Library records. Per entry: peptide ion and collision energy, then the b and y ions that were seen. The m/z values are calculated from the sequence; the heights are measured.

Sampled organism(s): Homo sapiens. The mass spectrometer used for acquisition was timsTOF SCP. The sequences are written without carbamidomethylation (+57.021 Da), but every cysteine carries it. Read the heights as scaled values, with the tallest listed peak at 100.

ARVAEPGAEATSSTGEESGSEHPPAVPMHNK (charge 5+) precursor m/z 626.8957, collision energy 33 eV
[261.156,36] y2
[313.658,13] y5++
[376.706,51] b8++
[398.215,40] y3
[398.251,31] b4
[441.227,83] b9++
[447.237,46] y8++
[476.746,25] b10++
[495.763,51] y9++
[527.270,22] b11++
[527.294,91] b5
[529.255,17] y4
[624.346,28] b6
[626.308,33] y5
[628.814,47] y11++
[681.368,38] b7
[700.841,24] y13++
[744.357,34] y14++
[752.405,100] b8
[796.413,27] y7
[808.878,40] y15++
[881.448,40] b9
[893.466,39] y8
[901.910,30] y17++
[952.434,35] y18++
[952.485,26] b10
[990.519,24] y9
[1089.990,55] y21++
[1328.644,4] b14

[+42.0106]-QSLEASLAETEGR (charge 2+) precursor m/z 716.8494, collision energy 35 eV
[258.108,59] b2
[361.183,100] y3
[371.193,73] b3
[462.231,39] y4
[500.235,83] b4
[591.273,59] y5
[658.304,34] b6
[775.394,31] y7
[862.427,36] y8
[933.464,69] y9
[1062.506,45] y10
[1201.558,33] b11

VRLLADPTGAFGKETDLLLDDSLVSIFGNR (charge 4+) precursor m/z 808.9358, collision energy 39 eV
[346.183,100] y3
[493.252,69] y4
[553.382,51] b5
[668.409,73] b6
[693.368,66] y6
[792.436,24] y7
[866.509,72] b8
[1107.579,94] y10

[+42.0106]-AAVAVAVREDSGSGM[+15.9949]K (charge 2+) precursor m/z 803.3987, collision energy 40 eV
[284.160,71] b3
[294.148,100] y2
[355.198,72] b4
[438.202,63] y4
[454.266,79] b5
[525.303,54] b6
[582.255,94] y6
[697.282,55] y7
[1081.494,18] y10
[1152.531,68] y11
[1312.649,42] b14

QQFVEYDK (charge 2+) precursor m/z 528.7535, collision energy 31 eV
[257.124,64] b2
[262.140,50] y2
[404.193,25] b3
[425.203,100] y3
[554.246,59] y4
[632.304,22] b5
[653.314,35] y5
[795.367,34] b6
[800.383,85] y6
[910.394,25] b7
[928.441,22] y7

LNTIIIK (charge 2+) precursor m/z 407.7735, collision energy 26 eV
[373.281,96] y3
[442.266,79] b4
[486.365,64] y4
[587.413,66] y5
[701.456,100] y6

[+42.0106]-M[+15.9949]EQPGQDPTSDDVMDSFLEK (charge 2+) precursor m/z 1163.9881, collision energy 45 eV
[276.155,85] y2
[319.096,100] b2
[389.239,68] y3
[447.154,57] b3
[544.207,84] b4
[601.229,53] b5
[623.340,70] y5
[729.287,34] b6
[738.367,68] y6
[869.407,80] y7